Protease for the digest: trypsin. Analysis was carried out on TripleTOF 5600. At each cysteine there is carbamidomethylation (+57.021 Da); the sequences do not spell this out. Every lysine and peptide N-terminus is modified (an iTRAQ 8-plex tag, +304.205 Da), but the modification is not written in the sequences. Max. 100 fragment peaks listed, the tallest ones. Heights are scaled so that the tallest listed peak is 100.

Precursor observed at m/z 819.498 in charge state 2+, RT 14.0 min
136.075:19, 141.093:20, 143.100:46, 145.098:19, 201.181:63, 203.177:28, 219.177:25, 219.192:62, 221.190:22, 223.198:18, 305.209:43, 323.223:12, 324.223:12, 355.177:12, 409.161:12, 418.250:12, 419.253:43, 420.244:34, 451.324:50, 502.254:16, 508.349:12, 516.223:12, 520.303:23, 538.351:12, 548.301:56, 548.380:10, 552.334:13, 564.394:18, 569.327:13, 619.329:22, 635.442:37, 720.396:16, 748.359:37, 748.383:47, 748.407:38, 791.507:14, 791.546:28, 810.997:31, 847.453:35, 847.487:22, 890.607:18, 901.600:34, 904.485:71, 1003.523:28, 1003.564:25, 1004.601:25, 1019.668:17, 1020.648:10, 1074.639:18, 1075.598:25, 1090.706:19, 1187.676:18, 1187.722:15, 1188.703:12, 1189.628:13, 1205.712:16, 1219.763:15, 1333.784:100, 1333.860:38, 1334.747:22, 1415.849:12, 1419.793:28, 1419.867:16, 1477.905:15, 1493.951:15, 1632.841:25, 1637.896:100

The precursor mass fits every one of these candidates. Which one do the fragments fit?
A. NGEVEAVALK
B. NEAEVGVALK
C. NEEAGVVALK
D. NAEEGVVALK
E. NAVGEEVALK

B (NEAEVGVALK). Count of matched b and y ions: 7 for A, 12 for B, 10 for C, 10 for D and 7 for E.

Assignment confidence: 99%
Explained peaks: b6+ (904.485) | b2+ (548.301) | y1+ (451.324) | b4+ (748.383) | b1+ (419.253) | y3+ (635.442) | b5+ (847.453) | b7+ (1003.523) | y5+ (791.546) | a2+ (520.303) | b3+ (619.329) | y8+ (1090.706) | b9+ (1187.676) | y2+ (564.394) | y6+ (890.607)